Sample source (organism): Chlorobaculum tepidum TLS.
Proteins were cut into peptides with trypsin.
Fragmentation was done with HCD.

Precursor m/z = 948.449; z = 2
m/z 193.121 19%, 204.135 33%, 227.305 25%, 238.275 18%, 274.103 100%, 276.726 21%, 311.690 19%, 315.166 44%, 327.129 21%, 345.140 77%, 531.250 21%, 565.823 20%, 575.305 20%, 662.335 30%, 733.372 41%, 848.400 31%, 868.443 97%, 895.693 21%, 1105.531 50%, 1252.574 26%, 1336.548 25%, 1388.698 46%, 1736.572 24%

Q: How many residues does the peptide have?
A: Number of residues: 19.

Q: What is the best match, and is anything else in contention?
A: SADAVSLM[+15.9949]SGIDASEIEGK
Certainty: 0.99

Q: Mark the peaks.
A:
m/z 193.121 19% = ?, 204.135 33% = y2, 227.305 25% = ?, 238.275 18% = ?, 274.103 100% = b3, 276.726 21% = ?, 311.690 19% = ?, 315.166 44% = y3-H2O, 327.129 21% = b4-H2O, 345.140 77% = b4, 531.250 21% = ?, 565.823 20% = ?, 575.305 20% = y5, 662.335 30% = y6, 733.372 41% = y7, 848.400 31% = y8, 868.443 97% = ?, 895.693 21% = ?, 1105.531 50% = y11, 1252.574 26% = y12, 1336.548 25% = ?, 1388.698 46% = y14-CH4SO, 1736.572 24% = ?

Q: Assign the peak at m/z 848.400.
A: The peak at m/z 848.400 belongs to y8, i.e. the last 8 residues (DASEIEGK), charge 1+.

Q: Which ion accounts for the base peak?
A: The signal at m/z 274.103 corresponds to b3, namely the first 3 residues (SAD), charge 1+.

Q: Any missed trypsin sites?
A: No missed sites.